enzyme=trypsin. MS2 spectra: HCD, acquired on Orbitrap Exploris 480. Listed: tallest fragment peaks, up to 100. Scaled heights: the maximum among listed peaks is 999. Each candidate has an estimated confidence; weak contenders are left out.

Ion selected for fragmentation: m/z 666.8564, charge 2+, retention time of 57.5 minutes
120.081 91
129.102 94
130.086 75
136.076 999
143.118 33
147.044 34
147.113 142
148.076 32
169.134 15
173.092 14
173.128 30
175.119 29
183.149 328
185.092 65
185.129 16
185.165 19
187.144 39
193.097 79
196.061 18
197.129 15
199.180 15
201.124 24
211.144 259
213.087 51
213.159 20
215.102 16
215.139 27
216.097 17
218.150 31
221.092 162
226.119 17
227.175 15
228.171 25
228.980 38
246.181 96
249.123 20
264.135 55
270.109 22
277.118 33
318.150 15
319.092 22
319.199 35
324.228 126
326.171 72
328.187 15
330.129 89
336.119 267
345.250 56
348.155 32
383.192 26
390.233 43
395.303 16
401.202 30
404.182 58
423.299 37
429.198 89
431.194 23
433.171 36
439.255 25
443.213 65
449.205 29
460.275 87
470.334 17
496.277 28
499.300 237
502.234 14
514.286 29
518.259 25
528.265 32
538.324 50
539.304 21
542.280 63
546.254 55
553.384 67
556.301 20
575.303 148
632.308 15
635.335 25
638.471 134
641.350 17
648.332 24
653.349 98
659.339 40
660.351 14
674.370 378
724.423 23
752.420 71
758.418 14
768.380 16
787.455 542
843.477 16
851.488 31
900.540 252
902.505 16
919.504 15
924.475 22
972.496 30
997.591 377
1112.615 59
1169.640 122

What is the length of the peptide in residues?
The peptide is 12 residues long.

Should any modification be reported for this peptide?
None.

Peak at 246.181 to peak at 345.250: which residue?
The observed gap, 99.069, agrees with the residue mass of valine (V), 99.068.

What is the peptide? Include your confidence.
YGDPILVDDVVK - 99%

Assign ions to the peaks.
129.102: y_1-H2O
130.086: y_1-NH3
136.076: imm Y
147.113: y_1
183.149: internal PI-CO
185.092: internal DP-CO
185.165: internal LV-CO
193.097: a_2
199.180: internal IL-CO
211.144: internal PI
213.087: internal DP
213.159: internal LV
215.102: internal VD
221.092: b_2
227.175: internal IL
228.171: y_2-H2O
246.181: y_2
270.109: internal GDP
324.228: internal PIL
326.171: internal DPI
328.187: internal LVD
330.129: internal VDD
336.119: b_3
345.250: y_3
383.192: internal GDPI
423.299: internal PILV
429.198: internal VDDV
433.171: b_4
439.255: internal DPIL
443.213: internal LVDD
460.275: y_4
499.300: y_9++
518.259: a_5
538.324: internal PILVD
546.254: b_5
575.303: y_5
653.349: internal PILVDD
659.339: b_6
674.370: y_6
787.455: y_7
900.540: y_8
997.591: y_9
1112.615: y_10
1169.640: y_11

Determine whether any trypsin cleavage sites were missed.
It has none.